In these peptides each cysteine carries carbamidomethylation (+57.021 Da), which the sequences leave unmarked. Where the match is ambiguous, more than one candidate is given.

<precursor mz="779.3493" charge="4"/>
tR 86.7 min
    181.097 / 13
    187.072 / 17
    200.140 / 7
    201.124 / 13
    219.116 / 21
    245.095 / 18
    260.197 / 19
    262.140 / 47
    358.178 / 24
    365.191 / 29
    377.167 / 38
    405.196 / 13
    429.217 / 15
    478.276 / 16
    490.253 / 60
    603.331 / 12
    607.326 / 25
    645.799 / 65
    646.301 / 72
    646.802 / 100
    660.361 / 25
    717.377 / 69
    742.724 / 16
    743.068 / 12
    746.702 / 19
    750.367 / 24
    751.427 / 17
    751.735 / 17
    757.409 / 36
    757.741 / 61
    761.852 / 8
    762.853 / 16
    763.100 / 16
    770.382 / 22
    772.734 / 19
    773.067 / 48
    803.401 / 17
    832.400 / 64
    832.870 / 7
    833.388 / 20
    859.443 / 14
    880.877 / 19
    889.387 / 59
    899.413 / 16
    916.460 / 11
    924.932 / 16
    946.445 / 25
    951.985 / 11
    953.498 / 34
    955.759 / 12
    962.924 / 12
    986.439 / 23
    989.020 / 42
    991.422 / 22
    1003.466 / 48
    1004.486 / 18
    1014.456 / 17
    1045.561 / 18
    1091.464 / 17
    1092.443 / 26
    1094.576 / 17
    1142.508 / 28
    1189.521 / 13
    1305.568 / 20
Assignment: INHLEYEDQYKDDNFGEGNDGGILDDK selected as M+1 (prob. 0.90)
Molecular formula: C133H193N35O52; Calculated monoisotopic mass: 3112.3534 Da; Explained intensity: 43%; Backbone bonds with an ion: 20 of 26; Source protein: Double-strand-break repair protein rad21 homolog (RAD21, O60216); Residues: 206-232; Protein's organism: Homo sapiens; Measured neutral mass: 3113.368 Da (M+1 peak); Order not shown by the fragments: I1-H3, K11-N14, D26-K27
Annotation: 717.38 [y7] | 832.40 [y8] | 490.25 [y4] | 889.39 [b14 2+] | 1003.47 [y10] | 262.14 [y2] | 377.17 [y3] | 365.19 [b3] | 1142.51 [b9] | 607.33 [b5] | 660.36 [y6] | 946.45 [y9] | 986.44 [y18 2+] | 770.38 [b6] | 991.42 [b16 2+] | 1305.57 [b10] | 880.88 [b14-NH3 2+] | 1014.46 [b8] | 187.07 [GE internal] | 478.28 [b4] | 899.41 [b7] | 1189.52 [y12] | 603.33 [y5] | 962.92 [b15 2+] | 200.14 [a2]

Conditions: The origin of the sample is Homo sapiens. Recorded for this sample: run type: fraction series; material: cell lysate tryptic digest; method: 2D SCX-RP UHPLC-MS/MS, long gradients; fraction: SCX 100 mM salt step. Proteins were cut into peptides with trypsin. Method used for fragmentation: HCD.